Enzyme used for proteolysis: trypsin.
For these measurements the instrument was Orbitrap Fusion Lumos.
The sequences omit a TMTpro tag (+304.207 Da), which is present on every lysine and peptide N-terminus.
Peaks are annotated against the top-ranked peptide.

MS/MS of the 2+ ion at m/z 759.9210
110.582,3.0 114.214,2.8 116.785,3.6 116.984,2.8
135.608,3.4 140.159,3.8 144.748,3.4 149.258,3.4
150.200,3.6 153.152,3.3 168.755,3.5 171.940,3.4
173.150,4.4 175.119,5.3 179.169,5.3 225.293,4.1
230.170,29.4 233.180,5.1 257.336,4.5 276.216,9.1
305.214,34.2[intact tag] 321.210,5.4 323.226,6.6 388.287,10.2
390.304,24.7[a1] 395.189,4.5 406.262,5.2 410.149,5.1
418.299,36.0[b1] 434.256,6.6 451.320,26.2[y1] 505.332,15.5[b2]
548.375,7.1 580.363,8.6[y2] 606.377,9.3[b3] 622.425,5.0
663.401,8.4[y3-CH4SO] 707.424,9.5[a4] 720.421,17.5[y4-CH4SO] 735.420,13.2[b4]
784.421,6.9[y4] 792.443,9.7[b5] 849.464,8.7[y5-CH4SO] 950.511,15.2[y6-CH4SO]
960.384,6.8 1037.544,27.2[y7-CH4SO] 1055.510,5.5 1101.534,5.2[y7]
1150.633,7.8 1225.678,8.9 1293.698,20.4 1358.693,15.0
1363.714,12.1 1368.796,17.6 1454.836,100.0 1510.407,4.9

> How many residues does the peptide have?
It contains 8 residues.

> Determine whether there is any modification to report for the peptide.
Yes, report oxidation on M6.

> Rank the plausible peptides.
ISTEGM[+15.9949]EK [near certain, 99%]

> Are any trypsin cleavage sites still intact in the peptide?
No missed sites.